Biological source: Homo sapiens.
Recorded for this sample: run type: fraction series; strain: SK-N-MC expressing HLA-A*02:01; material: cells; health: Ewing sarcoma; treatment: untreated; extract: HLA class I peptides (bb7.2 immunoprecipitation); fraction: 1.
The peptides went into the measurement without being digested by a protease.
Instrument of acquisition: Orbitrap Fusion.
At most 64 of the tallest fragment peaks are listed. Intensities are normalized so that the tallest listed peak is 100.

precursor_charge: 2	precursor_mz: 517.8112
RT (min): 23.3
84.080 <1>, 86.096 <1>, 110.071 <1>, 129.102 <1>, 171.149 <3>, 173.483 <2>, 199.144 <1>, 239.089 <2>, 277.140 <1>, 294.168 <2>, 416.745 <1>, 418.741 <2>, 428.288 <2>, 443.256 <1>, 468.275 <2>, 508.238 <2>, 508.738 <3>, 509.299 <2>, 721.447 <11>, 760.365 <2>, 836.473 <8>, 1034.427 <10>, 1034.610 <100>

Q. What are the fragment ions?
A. 428.288 = y(4) | 721.447 = y(6) +HR | 836.473 = y(7) +D | 418.741 = y(7)++ | 468.275 = y(8)++ +V | 199.144 = b(2) +VV | 416.745 = b(7)++ | 443.256 = b(8)-H2O++ | 171.149 = a(2) | 509.299 = precursor-NH3++ | 1034.610 = precursor | 84.080 = imm. K-NH3 | 86.096 = imm. L/I | 110.071 = imm. H

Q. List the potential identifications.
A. VVDHRPKAL (confident)

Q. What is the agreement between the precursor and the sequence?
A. Calculated m/z: 517.8089; error: +4.4 ppm.